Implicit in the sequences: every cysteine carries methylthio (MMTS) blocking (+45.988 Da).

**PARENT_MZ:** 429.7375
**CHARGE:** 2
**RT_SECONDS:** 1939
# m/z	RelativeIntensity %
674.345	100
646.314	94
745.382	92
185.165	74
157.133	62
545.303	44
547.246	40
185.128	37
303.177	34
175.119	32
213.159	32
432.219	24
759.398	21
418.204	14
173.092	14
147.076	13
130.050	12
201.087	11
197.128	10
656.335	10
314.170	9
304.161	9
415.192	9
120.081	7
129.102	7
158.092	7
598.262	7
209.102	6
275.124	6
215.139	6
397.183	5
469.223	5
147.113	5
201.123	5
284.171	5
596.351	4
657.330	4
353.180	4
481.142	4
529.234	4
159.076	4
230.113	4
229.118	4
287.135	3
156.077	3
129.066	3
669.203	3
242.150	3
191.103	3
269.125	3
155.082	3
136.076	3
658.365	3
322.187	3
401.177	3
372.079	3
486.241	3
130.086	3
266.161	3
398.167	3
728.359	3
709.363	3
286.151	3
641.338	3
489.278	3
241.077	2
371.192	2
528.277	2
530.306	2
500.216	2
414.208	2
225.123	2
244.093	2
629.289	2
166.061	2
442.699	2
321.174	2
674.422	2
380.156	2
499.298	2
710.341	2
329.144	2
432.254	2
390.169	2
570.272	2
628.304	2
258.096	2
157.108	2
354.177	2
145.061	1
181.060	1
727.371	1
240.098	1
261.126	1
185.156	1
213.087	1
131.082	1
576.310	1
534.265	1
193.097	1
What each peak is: y1-H2O (157.108), a2 (157.133), y1-NH3 (158.092), internal-AE-CO (173.092), y1 (175.119), b2 (185.128), internal-AE (201.087), internal-IQ (242.150), y2-H2O (286.151), y2-NH3 (287.135), y2 (304.161), b3 (314.170), internal-EIQ-H2O (353.180), internal-EIQ (371.192), y3-H2O (414.208), y3-NH3 (415.192), y3 (432.219), y4-NH3 (528.277), y4 (545.303), y5-H2O (656.335), y5 (674.345), y6-H2O (727.371), y6-NH3 (728.359), y6 (745.382)
Top candidate: LAEIQER
Confidence in the match: leaning, 80%
Alternative assignments: IAEIQER - doubtful, 20%
I/L variants: identical fragment masses.

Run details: Origin (species): Marchantia polymorpha. The digestion used trypsin. Instrument used: Orbitrap Exploris 480. Fragmentation used: HCD.